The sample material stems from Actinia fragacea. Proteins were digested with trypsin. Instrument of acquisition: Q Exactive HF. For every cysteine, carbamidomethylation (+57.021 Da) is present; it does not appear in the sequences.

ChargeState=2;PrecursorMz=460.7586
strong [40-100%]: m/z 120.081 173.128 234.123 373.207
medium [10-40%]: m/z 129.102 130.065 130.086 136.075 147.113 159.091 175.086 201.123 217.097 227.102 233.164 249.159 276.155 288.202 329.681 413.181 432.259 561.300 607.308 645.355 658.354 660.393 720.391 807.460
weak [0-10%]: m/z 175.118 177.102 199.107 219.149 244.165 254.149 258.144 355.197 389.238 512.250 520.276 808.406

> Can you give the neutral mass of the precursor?
Result 919.503 Da; calc: (m/z − 1.00728) × 2.

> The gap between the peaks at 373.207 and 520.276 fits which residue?
The match is phenylalanine (F): gap 147.069, residue mass 147.068.

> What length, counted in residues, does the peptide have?
Residues: 8.

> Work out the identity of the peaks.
[(147.113, "y1 +K"), (276.155, "y2 +E"), (373.207, "y3 +P"), (520.276, "y4 +F"), (607.308, "y5 +S"), (720.391, "y6 +L"), (201.123, "b2 +SI"), (645.355, "b6"), (129.102, "y1-H2O"), (130.086, "y1-NH3"), (258.144, "y2-H2O"), (355.197, "y3-H2O"), (173.128, "a2"), (199.107, "int PE-CO"), (227.102, "int PE"), (120.081, "F immonium")]

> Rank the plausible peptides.
- SILSFPEK [99%]

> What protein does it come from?
Dynactin subunit 1 (LOC116291280, A0A6P8HNU3, Actinia tenebrosa), residues 795 to 802.

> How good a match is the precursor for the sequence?
The expected m/z is 460.7580, making the error +1.3 ppm.